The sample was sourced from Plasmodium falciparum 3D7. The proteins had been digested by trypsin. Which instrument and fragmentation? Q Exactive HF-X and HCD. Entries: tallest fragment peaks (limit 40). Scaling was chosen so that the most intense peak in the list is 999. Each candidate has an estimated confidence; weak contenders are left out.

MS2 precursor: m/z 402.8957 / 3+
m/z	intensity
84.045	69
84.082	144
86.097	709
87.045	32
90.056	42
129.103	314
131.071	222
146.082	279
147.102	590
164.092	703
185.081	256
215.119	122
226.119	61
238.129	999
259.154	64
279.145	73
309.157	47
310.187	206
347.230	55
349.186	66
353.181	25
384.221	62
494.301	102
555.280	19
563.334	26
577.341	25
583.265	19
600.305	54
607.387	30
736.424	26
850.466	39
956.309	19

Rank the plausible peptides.
- IDKNEIFSIK [0.99]

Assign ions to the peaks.
- immonium E-18, 84.045
- immonium K-17, 84.082
- immonium L/I, 86.097
- y(1)-18, 129.103
- y(3), 347.230
- y(4), 494.301
- b(5)-17, 583.265
- b(5), 600.305
- y(5), 607.387
- y(6), 736.424
- y(7), 850.466

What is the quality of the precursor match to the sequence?
The error is -0.3 ppm, given a calculated m/z of 402.8958.